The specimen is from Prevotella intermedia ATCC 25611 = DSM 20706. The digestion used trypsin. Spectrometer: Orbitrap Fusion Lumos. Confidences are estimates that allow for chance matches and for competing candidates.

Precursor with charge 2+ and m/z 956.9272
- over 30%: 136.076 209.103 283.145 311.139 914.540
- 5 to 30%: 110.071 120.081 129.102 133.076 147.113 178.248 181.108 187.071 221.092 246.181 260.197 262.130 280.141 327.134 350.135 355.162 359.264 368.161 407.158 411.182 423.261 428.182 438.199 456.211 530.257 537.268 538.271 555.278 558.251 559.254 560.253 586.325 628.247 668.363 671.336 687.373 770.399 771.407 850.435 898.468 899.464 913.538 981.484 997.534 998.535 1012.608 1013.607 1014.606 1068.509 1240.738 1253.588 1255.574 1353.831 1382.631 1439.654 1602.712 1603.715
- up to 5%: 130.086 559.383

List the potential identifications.
YFYGEGQSMYTYYLK
Match probability: 0.99

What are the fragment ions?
{"120.081": "immonium F", "129.102": "y1-18", "130.086": "y1-17", "136.076": "immonium Y", "147.113": "y1", "187.071": "int GE", "221.092": "int YG", "260.197": "y2", "283.145": "a2", "311.139": "b2", "327.134": "int YY", "350.135": "int YGE", "368.161": "int FYG", "407.158": "int YGEG", "423.261": "y3", "428.182": "int YTY", "586.325": "y4", "687.373": "y5", "850.435": "y6", "981.484": "y7", "1068.509": "y8", "1253.588": "y10", "1382.631": "y11", "1439.654": "y12", "1602.712": "y13", "1603.715": "y13 M+1"}
Probable co-eluting peptide: HAAMFIVQVPGAETVIVK, charge 2, m/z 955.53; its peaks: b2 209.103, y2 246.181, b3 280.141, y3 359.264, b4 411.182, b5 558.251, y5 559.383, b6 671.336, b7 770.399, y9 913.538, b9 997.534, y10 1012.608